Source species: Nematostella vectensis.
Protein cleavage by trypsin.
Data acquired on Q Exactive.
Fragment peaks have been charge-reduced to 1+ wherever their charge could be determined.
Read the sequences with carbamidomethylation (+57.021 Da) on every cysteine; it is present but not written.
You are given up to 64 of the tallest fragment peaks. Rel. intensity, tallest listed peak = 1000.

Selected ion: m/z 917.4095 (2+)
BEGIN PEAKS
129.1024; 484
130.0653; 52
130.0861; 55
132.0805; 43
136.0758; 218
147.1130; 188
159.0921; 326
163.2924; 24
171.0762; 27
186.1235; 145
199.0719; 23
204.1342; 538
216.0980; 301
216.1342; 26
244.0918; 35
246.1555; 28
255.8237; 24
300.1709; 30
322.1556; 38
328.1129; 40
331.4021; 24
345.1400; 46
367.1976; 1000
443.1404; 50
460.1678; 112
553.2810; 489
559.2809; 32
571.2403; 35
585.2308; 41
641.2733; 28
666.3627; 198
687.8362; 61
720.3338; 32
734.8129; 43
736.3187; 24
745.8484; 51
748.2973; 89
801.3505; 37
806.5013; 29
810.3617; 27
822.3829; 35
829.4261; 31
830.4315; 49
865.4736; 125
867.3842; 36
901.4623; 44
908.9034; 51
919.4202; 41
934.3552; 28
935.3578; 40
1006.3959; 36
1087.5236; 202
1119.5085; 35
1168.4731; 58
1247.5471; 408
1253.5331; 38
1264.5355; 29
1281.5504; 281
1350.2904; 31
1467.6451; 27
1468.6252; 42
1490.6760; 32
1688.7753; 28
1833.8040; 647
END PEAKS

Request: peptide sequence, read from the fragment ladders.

The precursor, m/z 917.4095 with charge state 2+, has neutral mass 1832.804 Da.

Reading the y ions from the C-terminus, with water plus a proton (19.018) as the start:
y1 147.1130: +128.0952 = K
y2 204.1342: +57.0212 = G
y3 367.1976: +163.0634 = Y
y4 553.2810: +186.0834 = W
y5 666.3627: +113.0817 = L/I
y6 829.4261: +163.0634 = Y
Final y -> MH+: 1004.39 = an unassigned stretch

b series, reading in from the N-terminus, initial value a proton (1.007):
b2 216.0980: +215.0907 = maybe N + T, or Q + S; order not shown
b3 345.1400: +129.0420 = E
b4 460.1678: +115.0278 = D
b6 748.2973: +288.1295 = maybe C(+57.02) + K; order not shown
b8 934.3552: +186.0579 = maybe A + D, or E + G; order not shown
b10 1168.4731: +234.1179 = maybe A + Y, or F + S, or H + P; order not shown
b11 1281.5504: +113.0773 = L/I
b12 1467.6451: +186.0947 = W
Between the last b ion and the whole peptide (MH+ - H2O): 348.16 = an unassigned stretch

From b 934.3552, y 829.4261 and the neutral mass: 71.04 = A

These steps get as far as [gap 215.0907]ED[gap 288.1295][gap 186.0579]AYLWYGK, leaving the gaps open. I and L are not distinguished.

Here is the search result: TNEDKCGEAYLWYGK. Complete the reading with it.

The gap of 215.0907 is TN, calculated 215.091.
The gap of 288.1295 is KC[+57.0215], calculated 288.126.
The gap of 186.0579 is GE, calculated 186.064.
Calculated mass 1832.804 Da; observed 1832.804 Da.

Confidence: 0.99
What each peak is:
129.1024 y1-H2O+
130.0861 y1-NH3+
136.0758 imm Y
147.1130 y1+
159.0921 imm W
186.1235 y2-H2O+
199.0719 b2-NH3+
204.1342 y2+
216.0980 b2+
244.0918 int(NE)
300.1709 int(LW)
328.1129 b3-NH3+
345.1400 b3+
367.1976 y3+
443.1404 b4-NH3+
460.1678 b4+
553.2810 y4+
571.2403 b5-NH3+
641.2733 b11++
666.3627 y5+
687.8362 y11++
748.2973 b6+
801.3505 y13-NH3++
829.4261 y6+
908.9034 precursor-NH3++
934.3552 b8+
1168.4731 b10+
1264.5355 b11-NH3+
1281.5504 b11+
1467.6451 b12+
1833.8040 precursor+